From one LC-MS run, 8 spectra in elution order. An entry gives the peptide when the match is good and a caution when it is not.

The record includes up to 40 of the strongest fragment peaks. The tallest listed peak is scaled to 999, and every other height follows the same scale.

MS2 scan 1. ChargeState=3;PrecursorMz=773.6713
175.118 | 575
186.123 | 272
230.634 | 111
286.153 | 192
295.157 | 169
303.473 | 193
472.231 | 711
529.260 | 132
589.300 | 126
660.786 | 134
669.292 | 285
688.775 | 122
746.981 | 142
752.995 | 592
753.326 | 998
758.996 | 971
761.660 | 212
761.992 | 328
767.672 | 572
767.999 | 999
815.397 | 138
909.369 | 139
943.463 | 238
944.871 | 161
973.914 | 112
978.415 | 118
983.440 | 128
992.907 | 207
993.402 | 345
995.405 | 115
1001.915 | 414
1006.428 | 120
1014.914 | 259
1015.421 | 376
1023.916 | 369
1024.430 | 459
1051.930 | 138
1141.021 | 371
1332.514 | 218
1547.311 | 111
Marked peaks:
175.118: y1
230.634: y3(2+)
589.300: y4
295.157: y4(2+)
815.397: y6
943.463: y8
472.231: y8(2+)
669.292: y11(2+)
909.369: y15(2+)
995.405: y17(2+)
1023.916: y18(2+)
688.775: b13(2+)
286.153: y2-H2O
660.786: y11-NH3(2+)
1014.914: y18-H2O(2+)
1015.421: y18-NH3(2+)
767.672: precursor-H2O(3+)
767.999: precursor-NH3(3+)
186.123: internal GK
Likeliest peptide: SGKGTAMAYDQIDGAPEERER plus a calcium ion in place of two protons (+37.947 Da), site not determined [possible]
Observed mass: 2317.992 Da

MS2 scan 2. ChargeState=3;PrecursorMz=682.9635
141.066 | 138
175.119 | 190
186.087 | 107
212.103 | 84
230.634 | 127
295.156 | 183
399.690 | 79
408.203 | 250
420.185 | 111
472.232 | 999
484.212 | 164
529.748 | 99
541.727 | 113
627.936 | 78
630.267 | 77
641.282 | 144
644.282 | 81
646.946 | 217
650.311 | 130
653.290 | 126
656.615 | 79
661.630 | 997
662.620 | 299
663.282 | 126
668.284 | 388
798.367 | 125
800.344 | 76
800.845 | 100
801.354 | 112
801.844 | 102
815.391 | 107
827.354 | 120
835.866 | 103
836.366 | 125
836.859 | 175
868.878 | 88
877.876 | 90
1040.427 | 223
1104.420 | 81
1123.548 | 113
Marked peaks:
175.119: y1
230.634: y3(2+)
295.156: y4(2+)
815.391: y6
408.203: y6(2+)
472.232: y8(2+)
529.748: y9(2+)
650.311: y11(2+)
800.344: y13(2+)
835.866: y14(2+)
1104.420: b10
798.367: y6-NH3
399.690: y6-NH3(2+)
827.354: y14-NH3(2+)
141.066: b2-H2O
212.103: b3-H2O
1040.427: b10-CH4SO
661.630: precursor-CH4SO(3+)
641.282: internal PEERE
800.845: y13(2+) iso1
801.354: y13(2+) iso2
836.366: y14(2+) iso1
Likeliest peptide: GTAM[Oxidation]AYDQIDGAPEERER, carrying a sodium ion in place of a proton (+21.982 Da) at an undetermined site [probable]
Source protein: Elongation factor Tu (tuf, A0ABN3ZL50); Observed mass: 2045.869 Da

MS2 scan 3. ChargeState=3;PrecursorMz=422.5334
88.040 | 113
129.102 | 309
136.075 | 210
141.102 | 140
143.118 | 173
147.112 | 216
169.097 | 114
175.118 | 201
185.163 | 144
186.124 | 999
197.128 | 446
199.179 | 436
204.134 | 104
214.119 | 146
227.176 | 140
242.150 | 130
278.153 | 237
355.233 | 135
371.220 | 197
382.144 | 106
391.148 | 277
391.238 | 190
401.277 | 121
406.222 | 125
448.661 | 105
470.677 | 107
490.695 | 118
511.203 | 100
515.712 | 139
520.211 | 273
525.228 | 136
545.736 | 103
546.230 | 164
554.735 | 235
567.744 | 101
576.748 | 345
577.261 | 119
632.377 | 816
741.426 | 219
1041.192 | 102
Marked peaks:
175.118: y1
470.677: y8(2+)
520.211: y9(2+)
576.748: y10(2+)
227.176: b2
511.203: y9-H2O(2+)
567.744: y10-H2O(2+)
199.179: a2
136.075: imm(Y)
Likeliest peptide: IIVDTYGGYAR and a calcium ion in place of two protons (+37.947 Da), position not fixed by the fragments [possible]
Observed mass: 1264.578 Da

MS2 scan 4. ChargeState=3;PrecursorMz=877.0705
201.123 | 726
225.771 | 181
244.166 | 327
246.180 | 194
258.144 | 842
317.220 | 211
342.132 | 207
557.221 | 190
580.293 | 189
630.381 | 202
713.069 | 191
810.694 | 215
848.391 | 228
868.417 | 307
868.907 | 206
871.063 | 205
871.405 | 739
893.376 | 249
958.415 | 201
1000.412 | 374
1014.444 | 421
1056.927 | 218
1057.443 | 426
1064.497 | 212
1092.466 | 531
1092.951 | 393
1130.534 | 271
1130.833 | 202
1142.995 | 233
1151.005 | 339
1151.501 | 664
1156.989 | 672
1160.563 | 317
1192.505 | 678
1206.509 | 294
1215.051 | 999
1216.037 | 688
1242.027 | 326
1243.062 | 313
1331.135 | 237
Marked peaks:
246.180: y2
317.220: y3
630.381: y6
893.376: y17(2+)
1014.444: y19(2+)
1151.005: y22(2+)
1215.051: y24(2+)
201.123: b2
258.144: b3
1206.509: y24-NH3(2+)
871.063: precursor-H2O(3+)
871.405: precursor-NH3(3+)
1151.501: y22(2+) iso1
Likeliest peptide: SIGASSVIEGGQTMNPSTEDIAEAVK, carrying a calcium ion in place of two protons (+37.947 Da) at an undetermined site [possible]
Observed mass: 2628.190 Da

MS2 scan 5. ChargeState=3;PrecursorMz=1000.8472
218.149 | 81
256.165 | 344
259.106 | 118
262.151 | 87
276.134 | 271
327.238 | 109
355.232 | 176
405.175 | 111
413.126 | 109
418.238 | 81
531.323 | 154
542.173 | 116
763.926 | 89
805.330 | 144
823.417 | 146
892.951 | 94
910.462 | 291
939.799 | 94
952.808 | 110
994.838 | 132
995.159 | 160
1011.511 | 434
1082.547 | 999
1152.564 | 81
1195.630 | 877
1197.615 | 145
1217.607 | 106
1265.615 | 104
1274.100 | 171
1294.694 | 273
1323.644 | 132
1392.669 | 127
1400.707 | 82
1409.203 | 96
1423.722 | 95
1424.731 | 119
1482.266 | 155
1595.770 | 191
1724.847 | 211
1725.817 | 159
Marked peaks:
218.149: y2
1217.607: y11
763.926: y14(2+)
1152.564: y20(2+)
1274.100: y22(2+)
1323.644: y23(2+)
256.165: b3
355.232: b4
1265.615: y22-NH3(2+)
327.238: a4
994.838: precursor-H2O(3+)
995.159: precursor-NH3(3+)
Likeliest peptide: ALAVVNEYLGKDYPLVINGEKVETEAK plus a calcium ion in place of two protons (+37.947 Da), site not determined [possible]
Observed mass: 2999.520 Da

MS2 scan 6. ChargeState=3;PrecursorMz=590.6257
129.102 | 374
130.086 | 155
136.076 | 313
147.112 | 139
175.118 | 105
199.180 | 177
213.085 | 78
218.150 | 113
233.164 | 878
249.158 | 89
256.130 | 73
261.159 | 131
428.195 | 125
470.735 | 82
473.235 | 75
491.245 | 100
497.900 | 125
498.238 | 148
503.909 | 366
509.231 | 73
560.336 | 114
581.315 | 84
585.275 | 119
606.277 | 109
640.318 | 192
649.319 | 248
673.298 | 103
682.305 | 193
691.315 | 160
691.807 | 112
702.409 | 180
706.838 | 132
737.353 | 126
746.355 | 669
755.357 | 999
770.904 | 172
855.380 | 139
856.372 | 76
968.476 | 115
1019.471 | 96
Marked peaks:
147.112: y1
491.245: y5
606.277: y6
585.275: y11(2+)
649.319: y12(2+)
706.838: y13(2+)
755.357: y14(2+)
503.909: y14(3+)
261.159: b2
473.235: b4
640.318: b11(2+)
129.102: y1-H2O
130.086: y1-NH3
746.355: y14-H2O(2+)
233.164: a2
213.085: internal PD
Likeliest peptide: FLPDKAIDLIDEAGSK with a calcium ion in place of two protons (+37.947 Da) (unlocalised) [possible]
Observed mass: 1768.855 Da

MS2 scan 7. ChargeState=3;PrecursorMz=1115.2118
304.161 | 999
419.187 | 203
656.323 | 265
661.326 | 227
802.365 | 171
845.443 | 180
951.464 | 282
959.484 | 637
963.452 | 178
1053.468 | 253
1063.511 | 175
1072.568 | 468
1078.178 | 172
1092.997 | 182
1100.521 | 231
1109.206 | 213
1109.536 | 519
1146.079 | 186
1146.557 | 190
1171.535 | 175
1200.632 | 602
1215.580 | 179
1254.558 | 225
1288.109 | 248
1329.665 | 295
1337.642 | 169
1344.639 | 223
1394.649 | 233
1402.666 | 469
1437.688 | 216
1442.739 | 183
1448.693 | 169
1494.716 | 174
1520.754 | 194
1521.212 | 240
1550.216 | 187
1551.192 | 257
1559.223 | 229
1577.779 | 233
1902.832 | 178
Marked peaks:
304.161: y2
419.187: y3
661.326: y5
845.443: y7
959.484: y8
1072.568: y9
951.464: y16(2+)
1146.079: y19(2+)
1288.109: y21(2+)
1344.639: y22(2+)
1437.688: y24(2+)
1494.716: y25(2+)
1559.223: y26(2+)
656.323: b6
1053.468: b9
1520.754: b26(2+)
1550.216: y26-H2O(2+)
1109.206: precursor-H2O(3+)
1109.536: precursor-NH3(3+)
Likeliest peptide: IIENADIFDFELSQEDIEKINALNKDER with a sodium ion in place of a proton (+21.982 Da) (unlocalised) [possible]
Observed mass: 3342.614 Da

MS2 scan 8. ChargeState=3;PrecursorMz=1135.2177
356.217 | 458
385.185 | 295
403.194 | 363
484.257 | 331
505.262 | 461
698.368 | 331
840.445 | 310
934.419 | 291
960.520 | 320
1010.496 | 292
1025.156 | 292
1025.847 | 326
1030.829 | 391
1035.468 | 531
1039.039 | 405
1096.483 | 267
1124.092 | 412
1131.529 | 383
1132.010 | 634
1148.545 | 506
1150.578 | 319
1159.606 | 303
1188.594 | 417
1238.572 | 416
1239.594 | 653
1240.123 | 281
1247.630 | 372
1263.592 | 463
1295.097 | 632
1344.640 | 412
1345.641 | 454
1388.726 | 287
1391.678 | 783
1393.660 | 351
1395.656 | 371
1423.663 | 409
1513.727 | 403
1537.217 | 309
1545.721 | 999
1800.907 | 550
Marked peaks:
505.262: y4
934.419: y7
1035.468: y8
1148.545: y9
1247.630: y10
1391.678: y12
1238.572: y23(2+)
1295.097: y24(2+)
1344.640: y25(2+)
1423.663: y27(2+)
1545.721: y29(2+)
1030.829: y29(3+)
1131.529: y9-NH3
1513.727: y29-CH4SO(2+)
1537.217: y29-NH3(2+)
403.194: internal PFGT
Likeliest peptide: EALPFGTVLTLAATGSEM[Oxidation]NAGSVITNWETQEK, carrying a sodium ion in place of a proton (+21.982 Da) at an undetermined site [possible]
Observed mass: 3402.631 Da

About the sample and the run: The sample under study is from Bacillus atrophaeus ATCC 9372. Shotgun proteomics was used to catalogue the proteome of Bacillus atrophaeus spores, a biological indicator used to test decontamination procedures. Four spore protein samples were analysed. Recorded for this sample: strain: ATCC 9372; material: spores; extract: SDS-PAGE single band, trypsin digest. Peptides were generated by digestion with trypsin. The instrument used was Q Exactive HF.